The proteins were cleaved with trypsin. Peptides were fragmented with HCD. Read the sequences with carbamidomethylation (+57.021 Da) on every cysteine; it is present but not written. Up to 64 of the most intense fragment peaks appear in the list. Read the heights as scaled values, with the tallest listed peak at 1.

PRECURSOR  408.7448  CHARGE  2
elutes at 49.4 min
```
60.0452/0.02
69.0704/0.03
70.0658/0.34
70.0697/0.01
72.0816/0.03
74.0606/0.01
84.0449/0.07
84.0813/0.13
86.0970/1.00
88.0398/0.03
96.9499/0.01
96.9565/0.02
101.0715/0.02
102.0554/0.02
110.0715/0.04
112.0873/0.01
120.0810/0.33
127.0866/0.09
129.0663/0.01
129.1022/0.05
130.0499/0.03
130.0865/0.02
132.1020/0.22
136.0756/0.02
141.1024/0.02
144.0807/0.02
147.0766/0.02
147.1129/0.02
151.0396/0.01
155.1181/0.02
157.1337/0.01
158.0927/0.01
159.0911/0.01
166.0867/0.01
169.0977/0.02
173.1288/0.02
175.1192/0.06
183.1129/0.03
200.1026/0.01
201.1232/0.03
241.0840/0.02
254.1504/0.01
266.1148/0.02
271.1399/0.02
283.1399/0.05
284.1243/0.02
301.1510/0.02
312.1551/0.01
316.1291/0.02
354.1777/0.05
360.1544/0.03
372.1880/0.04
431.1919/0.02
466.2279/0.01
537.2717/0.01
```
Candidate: EK(+43.01)ALSLI
Chance of being right: 70%
Other contenders: (+43.01)-EKALSLI, 10%
Positional isomers that this scan does not fully resolve.
Neutral mass: 815.475 Da
Fragment ions (best match): 132.1020 [y1]; 301.1510 [b2]; 372.1880 [b3]; 283.1399 [b2-H2O]; 284.1243 [b2-NH3]; 354.1777 [b3-H2O]; 102.0554 [a1]; 173.1288 [internal LS-CO]; 183.1129 [internal LS-H2O]; 201.1232 [internal LS]; 60.0452 [immonium S]; 84.0449 [immonium E-H2O]; 86.0970 [immonium L/I]